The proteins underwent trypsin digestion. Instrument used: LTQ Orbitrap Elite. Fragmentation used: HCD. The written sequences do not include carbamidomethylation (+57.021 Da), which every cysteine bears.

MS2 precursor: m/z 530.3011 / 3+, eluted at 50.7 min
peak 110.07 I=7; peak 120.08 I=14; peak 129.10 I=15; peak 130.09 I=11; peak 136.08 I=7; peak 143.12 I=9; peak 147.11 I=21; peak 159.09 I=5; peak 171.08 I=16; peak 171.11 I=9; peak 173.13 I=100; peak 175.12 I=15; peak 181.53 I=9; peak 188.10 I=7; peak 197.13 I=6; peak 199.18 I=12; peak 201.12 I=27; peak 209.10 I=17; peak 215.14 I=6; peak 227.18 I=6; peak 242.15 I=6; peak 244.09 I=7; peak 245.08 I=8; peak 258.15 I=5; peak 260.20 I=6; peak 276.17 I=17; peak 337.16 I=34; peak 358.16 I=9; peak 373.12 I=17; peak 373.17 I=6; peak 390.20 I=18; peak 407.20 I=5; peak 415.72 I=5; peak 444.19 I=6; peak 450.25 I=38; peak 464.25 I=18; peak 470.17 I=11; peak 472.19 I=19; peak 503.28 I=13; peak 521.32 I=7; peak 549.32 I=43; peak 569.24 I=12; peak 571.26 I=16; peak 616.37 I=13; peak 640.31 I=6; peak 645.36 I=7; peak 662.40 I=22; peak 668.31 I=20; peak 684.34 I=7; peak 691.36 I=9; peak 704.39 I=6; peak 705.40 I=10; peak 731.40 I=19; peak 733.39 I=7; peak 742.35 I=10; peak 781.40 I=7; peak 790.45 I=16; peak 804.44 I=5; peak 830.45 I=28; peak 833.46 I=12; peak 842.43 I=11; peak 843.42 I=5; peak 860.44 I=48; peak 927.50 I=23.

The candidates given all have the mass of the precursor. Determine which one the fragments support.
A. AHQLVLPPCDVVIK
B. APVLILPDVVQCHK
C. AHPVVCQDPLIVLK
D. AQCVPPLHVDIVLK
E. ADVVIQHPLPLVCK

A, sequence AHQLVLPPCDVVIK. Counting the matched b and y ions gives 12 for A, 1 for B, 3 for C, 2 for D and 1 for E.

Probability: 99%
Fragment assignments:
- 147.11: y1
- 260.20: y2
- 733.39: y6
- 830.45: y7
- 415.72: y7^2
- 927.50: y8
- 464.25: y8^2
- 209.10: b2
- 337.16: b3
- 450.25: b4
- 549.32: b5
- 662.40: b6
- 129.10: y1-H2O
- 130.09: y1-NH3
- 521.32: a5
- 373.12: int(PCD)
- 470.17: int(PPCD)
- 472.19: int(PCDV)
- 569.24: int(PPCDV)
- 571.26: int(PCDVV)
- 668.31: int(PPCDVV)
- 684.34: int(PCDVVI)
- 110.07: immonium H
Likely co-fragmented peptide: SLEDLLNEK (2+, m/z 530.78): b2 201.12, y3 390.20, y4 503.28, y5 616.37, y6 731.40, y7 860.44